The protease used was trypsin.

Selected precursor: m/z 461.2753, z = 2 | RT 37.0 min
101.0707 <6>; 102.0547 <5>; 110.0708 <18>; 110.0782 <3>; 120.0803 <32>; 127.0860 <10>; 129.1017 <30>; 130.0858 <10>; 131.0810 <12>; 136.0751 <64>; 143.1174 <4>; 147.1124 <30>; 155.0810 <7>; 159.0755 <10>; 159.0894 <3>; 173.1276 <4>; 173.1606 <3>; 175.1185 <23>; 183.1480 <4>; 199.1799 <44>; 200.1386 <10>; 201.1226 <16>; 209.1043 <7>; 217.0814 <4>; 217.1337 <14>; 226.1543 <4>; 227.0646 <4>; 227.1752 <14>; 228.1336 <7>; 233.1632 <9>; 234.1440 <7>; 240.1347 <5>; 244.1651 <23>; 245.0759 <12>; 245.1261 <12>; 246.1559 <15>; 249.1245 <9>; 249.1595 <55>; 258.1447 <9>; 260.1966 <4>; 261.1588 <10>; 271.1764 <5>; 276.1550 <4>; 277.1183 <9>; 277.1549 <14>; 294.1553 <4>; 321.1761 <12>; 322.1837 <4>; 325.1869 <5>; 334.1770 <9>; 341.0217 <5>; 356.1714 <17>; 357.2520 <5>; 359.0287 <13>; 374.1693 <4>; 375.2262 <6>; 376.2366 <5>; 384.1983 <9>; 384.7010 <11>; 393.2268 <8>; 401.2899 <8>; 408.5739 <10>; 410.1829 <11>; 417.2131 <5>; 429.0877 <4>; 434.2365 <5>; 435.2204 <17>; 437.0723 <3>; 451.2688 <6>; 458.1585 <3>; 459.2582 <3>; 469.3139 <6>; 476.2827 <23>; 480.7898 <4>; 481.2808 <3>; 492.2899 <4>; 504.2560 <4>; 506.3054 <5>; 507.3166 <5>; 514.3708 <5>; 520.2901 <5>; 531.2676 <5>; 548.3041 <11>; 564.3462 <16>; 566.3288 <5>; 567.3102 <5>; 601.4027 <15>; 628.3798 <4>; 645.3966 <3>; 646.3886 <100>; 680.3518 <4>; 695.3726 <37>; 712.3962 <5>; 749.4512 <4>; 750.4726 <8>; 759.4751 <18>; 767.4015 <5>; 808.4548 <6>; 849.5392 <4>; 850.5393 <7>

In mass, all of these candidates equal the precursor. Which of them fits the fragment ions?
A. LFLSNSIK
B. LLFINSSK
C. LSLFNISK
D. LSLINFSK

Answer: B

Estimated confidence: secure
Peaks accounted for:
m/z 120.0803: Imm-F
m/z 129.1017: y1-H2O
m/z 130.0858: y1-NH3
m/z 147.1124: y1
m/z 199.1799: a2
m/z 227.1752: b2
m/z 234.1440: y2
m/z 321.1761: y3
m/z 417.2131: y4-H2O
m/z 435.2204: y4
m/z 469.3139: b4-H2O
m/z 548.3041: y5
m/z 695.3726: y6
m/z 808.4548: y7